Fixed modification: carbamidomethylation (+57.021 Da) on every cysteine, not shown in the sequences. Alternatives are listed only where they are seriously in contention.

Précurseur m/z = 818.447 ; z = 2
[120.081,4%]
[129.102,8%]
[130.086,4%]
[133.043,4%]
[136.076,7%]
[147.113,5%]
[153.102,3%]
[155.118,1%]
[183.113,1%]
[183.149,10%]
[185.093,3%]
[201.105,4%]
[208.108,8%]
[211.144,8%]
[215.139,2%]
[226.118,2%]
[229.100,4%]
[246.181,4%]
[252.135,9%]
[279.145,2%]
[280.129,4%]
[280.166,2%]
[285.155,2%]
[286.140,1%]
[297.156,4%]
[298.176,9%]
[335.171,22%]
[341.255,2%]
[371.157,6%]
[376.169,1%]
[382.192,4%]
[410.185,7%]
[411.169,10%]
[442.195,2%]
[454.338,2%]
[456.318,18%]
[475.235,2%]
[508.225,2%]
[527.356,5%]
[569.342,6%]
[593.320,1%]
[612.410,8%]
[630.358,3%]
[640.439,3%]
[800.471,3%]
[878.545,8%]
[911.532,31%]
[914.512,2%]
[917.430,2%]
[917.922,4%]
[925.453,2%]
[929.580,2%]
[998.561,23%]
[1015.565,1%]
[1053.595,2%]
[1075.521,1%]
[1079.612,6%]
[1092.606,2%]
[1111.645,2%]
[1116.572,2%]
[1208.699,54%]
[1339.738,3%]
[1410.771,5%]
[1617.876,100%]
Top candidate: QPAMPLSPALTSPLGR
Estimated probability: 0.90
Formula: C72H122N20O21S
Order not shown by the fragments: Q1-P2, P8-L10, T11-R16
Annotated peaks:
1208.699 y12
911.532 y9
998.561 y10
411.169 b4-NH3
298.176 PLS internal
208.108 b2-H2O
410.185 b4-H2O
1410.771 y14
297.156 b3
280.129 b3-NH3
1339.738 y13
630.358 y6
1111.645 y11
280.166 PLS-H2O internal
226.118 b2
279.145 b3-H2O
508.225 b5-NH3
286.140 TSP internal

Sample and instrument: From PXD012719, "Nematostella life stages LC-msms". Species sampled: Nematostella vectensis. Proteolysis: trypsin. Data acquired on Q Exactive. Fragment m/z values are singly charged equivalents where a charge could be assigned, and as recorded otherwise.